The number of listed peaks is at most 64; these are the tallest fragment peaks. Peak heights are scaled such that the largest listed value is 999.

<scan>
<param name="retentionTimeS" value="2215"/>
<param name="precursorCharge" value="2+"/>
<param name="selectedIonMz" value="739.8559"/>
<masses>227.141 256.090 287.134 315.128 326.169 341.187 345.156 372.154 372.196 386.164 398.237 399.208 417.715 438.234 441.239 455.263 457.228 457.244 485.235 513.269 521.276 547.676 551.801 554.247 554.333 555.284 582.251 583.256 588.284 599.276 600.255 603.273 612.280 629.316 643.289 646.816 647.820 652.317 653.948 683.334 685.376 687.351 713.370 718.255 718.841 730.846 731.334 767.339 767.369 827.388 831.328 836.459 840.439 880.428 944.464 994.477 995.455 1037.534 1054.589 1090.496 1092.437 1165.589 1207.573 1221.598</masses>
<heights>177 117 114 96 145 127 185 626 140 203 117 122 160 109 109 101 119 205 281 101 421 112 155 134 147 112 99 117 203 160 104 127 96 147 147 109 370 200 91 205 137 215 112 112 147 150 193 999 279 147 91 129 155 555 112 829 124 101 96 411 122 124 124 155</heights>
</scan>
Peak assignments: 521.276 [y4] | 652.317 [y5] | 767.339 [y6] | 880.428 [y7] | 994.477 [y8] | 1221.598 [y11] | 646.816 [y12^2] | 315.128 [b4] | 372.154 [b5] | 485.235 [b6] | 599.276 [b7] | 827.388 [b9] | 582.251 [b7-NH3] | 287.134 [a4] | 457.244 [a6] | 730.846 [p-H2O^2] | 731.334 [p-NH3^2] | 398.237 [GLNI internal]
Candidate sequences: {"DAAGGLNIDMNM(+15.99)LK": 0.90, "DAAGGLNIDM(+15.99)NMLK": 0.05}
Calculated monoisotopic mass: 1477.6905 Da
Error: +4.6 ppm
Matched intensity: 45%
Backbone bonds with an ion: 9 of 13
Precursor neutral mass: 1477.697 Da

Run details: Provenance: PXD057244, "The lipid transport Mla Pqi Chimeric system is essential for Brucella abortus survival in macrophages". Biological source: Brucella abortus. Experimental condition: material: cell lysate; extract: Strep-tag affinity pull-down of MpcA (MagStrep XT beads). Cleavage enzyme: trypsin. The data come from timsTOF Pro.